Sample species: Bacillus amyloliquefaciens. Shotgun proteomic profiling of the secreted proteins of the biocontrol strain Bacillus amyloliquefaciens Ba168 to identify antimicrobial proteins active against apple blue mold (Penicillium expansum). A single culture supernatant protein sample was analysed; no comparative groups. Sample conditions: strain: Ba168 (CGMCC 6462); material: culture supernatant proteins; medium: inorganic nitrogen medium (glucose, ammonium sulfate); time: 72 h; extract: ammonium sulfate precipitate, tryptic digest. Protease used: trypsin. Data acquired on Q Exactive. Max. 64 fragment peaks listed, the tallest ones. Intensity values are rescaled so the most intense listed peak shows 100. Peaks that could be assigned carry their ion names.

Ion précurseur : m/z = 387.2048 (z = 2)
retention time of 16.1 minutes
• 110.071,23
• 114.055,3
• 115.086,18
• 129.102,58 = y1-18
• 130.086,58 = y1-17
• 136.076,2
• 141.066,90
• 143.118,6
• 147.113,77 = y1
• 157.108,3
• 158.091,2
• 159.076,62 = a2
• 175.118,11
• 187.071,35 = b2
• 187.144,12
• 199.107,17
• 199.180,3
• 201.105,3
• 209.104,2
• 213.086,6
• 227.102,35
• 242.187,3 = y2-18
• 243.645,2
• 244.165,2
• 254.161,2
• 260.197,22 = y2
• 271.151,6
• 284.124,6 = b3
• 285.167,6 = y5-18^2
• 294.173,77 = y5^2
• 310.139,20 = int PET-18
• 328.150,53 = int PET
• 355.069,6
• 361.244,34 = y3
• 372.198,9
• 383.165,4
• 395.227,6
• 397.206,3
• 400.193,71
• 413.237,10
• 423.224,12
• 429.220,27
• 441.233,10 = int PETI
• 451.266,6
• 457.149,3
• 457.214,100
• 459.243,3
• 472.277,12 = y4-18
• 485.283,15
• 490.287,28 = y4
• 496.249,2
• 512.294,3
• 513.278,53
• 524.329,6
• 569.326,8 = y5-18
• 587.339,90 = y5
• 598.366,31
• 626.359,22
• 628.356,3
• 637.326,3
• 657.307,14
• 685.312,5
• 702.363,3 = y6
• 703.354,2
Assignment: ADPETIK (near certain, 99%)
Modifications: none
Formula: C33H56N8O13
Matched intensity: 50%
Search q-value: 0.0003
Precursor neutral mass: 772.395 Da